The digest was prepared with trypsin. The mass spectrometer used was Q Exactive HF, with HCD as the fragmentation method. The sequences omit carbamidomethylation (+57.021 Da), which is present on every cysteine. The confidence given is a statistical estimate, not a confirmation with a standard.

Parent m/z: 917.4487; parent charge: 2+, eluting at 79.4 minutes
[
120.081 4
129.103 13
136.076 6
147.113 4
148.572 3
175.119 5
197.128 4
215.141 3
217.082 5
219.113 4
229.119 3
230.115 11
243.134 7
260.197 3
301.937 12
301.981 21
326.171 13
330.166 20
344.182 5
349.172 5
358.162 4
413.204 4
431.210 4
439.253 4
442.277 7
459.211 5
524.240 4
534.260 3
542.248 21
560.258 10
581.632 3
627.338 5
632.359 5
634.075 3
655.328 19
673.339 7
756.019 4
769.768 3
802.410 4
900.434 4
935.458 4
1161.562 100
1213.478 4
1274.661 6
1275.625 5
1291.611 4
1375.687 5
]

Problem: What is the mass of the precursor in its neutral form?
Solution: 1832.883 Da [(m/z − 1.00728) × 2].

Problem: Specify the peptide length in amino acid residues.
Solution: Length: 17 residues.

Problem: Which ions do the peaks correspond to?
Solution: y1-H2O at 129.103; y1 at 147.113; internal-TL-H2O at 197.128; internal-TL at 215.141; b2 at 217.082; internal-DL at 229.119; internal-LE at 243.134; internal-LET-H2O at 326.171; b3 at 330.166; internal-LET at 344.182; y3 at 349.172; internal-DLE at 358.162; b4 at 459.211; y10-NH3 2+ at 524.240; b5-H2O at 542.248; b5 at 560.258; y6 at 632.359; b6-H2O at 655.328; b6 at 673.339; y9 at 935.458; y11 at 1161.562; y12 at 1274.661; y13 at 1375.687

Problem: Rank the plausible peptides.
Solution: {"TDLETLPETSN(deam)GLISDK": "95%"}

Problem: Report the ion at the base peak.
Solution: mz=1161.562; ion=y11; description=the last 11 residues (PETSNGLISDK), charge 1+

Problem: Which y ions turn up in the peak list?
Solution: y1, y3, y6, y9, y11, y12 and y13.

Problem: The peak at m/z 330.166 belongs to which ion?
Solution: The identity of the m/z 330.166 peak is b3: the first 3 residues (TDL), charge 1+.